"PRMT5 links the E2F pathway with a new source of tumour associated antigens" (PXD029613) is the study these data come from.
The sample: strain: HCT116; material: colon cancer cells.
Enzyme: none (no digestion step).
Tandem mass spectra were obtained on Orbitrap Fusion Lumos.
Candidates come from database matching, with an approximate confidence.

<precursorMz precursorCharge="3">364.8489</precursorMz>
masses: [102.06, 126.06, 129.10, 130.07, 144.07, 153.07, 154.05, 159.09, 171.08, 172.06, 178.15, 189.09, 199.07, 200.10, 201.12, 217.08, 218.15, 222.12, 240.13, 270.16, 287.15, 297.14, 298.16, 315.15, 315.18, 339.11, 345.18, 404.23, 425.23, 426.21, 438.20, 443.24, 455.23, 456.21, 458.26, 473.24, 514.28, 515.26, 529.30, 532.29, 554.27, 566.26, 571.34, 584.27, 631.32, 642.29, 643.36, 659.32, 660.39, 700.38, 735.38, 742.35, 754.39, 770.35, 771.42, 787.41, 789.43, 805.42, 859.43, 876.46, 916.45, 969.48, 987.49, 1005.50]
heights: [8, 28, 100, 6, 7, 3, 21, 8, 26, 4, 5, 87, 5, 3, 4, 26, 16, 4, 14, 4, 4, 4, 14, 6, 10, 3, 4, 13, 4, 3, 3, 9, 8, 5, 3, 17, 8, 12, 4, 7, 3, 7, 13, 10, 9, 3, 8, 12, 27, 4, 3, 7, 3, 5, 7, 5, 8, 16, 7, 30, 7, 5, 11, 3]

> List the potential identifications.
SESEKQWKA
Reliability: 0.99

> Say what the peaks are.
189.09 a(2)+ | 876.46 y(7)+ | 660.39 y(5)+ | 217.08 b(2)+ | 473.24 int SEKQ | 218.15 y(2)+ | 571.34 int KQWK | 404.23 y(3)+ | 515.26 y(4)-NH3+ | 987.49 y(8)-H2O+ | 443.24 int KQW | 789.43 y(6)+ | 102.06 E immonium | 159.09 W immonium | 643.36 y(5)-NH3+ | 514.28 y(4)-H2O+ | 771.42 y(6)-H2O+ | 859.43 y(7)-NH3+ | 532.29 y(4)+ | 199.07 b(2)-H2O+ | 201.12 y(2)-NH3+ | 345.18 int SEK | 438.20 b(7)++ | 1005.50 y(8)+

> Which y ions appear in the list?
y2, y3, y4, y5, y6, y7 and y8.